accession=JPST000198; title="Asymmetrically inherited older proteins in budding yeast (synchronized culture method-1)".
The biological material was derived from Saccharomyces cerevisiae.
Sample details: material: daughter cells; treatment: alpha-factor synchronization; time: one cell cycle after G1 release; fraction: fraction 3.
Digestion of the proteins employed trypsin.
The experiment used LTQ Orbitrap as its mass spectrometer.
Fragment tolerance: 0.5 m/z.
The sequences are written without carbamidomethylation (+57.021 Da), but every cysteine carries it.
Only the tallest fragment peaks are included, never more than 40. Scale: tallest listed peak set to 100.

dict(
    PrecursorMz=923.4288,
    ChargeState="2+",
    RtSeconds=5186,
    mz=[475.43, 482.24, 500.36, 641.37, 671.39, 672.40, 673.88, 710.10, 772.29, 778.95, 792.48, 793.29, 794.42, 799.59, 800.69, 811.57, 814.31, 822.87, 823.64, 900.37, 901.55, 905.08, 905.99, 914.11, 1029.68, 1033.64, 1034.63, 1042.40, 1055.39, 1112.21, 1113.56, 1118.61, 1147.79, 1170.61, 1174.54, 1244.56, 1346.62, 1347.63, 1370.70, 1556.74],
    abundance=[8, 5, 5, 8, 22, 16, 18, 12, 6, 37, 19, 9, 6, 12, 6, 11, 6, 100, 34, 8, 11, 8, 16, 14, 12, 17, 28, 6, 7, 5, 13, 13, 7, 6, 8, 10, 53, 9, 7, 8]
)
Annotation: 1118.61 [y10], 1346.62 [y12 +PM], 673.88 [y12^2+], 1556.74 [y14 +PL], 778.95 [y14^2+], 500.36 [b4], 901.55 [y8-NH3], 482.24 [b4-H2O], 900.37 [y8-H2O or a8], 1347.63 [y12 M+1]
Peptide call: ECPLPMSLPNINSDMK, about even